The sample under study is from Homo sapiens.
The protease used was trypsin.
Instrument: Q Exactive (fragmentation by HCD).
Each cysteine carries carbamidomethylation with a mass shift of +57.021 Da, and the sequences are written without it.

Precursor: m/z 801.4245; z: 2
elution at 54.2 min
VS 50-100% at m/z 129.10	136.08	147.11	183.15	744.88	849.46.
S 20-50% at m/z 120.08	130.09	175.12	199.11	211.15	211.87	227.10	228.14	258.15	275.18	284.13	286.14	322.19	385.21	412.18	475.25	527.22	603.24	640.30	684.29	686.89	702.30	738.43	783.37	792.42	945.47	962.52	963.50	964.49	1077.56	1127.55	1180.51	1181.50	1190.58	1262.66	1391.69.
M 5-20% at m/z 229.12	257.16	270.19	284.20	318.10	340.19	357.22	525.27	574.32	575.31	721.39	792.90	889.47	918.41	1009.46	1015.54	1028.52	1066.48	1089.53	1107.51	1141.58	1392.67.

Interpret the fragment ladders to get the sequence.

From precursor m/z 801.4245 and charge 2+, the neutral mass comes to 1600.834 Da.

y series | from C-terminus | start H2O + H+ (19.018):
y1 147.11: +128.09 = K
y2 275.18: +128.07 = Q
y4 475.25: +200.07 = a gap (could be A + E, in either order)
y5 574.32: +99.07 = V
y6 721.39: +147.07 = F
y7 792.42: +71.03 = A
y8 849.46: +57.04 = G
y10 1077.56: +228.10 = a gap (could be D + L/I, or E + V, or M + P, or N + N, in either order)
y12 1262.66: +185.10 = a gap (could be A + N, or G + K, or G + Q, in either order)
y13 1391.69: +129.03 = E
From the last y ion up to MH+: 210.15 = a gap (could be L/I + P, in either order)

b fragments, read from the N-terminus, starting with one proton (1.007):
b2 211.15: +210.14 = a gap (could be L/I + P, in either order)
b3 340.19: +129.04 = E
b5 525.27: +185.08 = a gap (could be A + N, or G + Q, in either order)
b6 640.30: +115.03 = D
b(n) 1028.52: +388.22 = an unread stretch

Joining the ladders at b 640.30 and y 849.46: 113.09 = L/I

The steps fix [gap 210.14]E[gap 185.08]DLGAFV[gap 200.07]QK, where a mass stands for residues that they leave open. Any L could be I.

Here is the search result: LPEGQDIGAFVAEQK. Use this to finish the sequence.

210.14: LP, 210.137 by calculation
185.08: GQ, 185.080 by calculation
200.07: AE, 200.080 by calculation
The peptide's calculated mass is 1600.810 Da.

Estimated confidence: 99%
Assignments: y1 = 147.11, y2 = 275.18, y4 = 475.25, y5 = 574.32, y6 = 721.39, y7 = 792.42, y8 = 849.46, y9 = 962.52, y10 = 1077.56, y12 = 1262.66, y13 = 1391.69, y14^2 = 744.88, b2 = 211.15, b3 = 340.19, b5 = 525.27, b6 = 640.30, b10 = 1028.52, y1-H2O = 129.10, y1-NH3 = 130.09, y2-H2O = 257.16, a2 = 183.15, p-NH3^2 = 792.90, int PE-CO = 199.11, int PE = 227.10, int PEG = 284.13, int DIG = 286.14, int PEGQ = 412.18, Imm-F = 120.08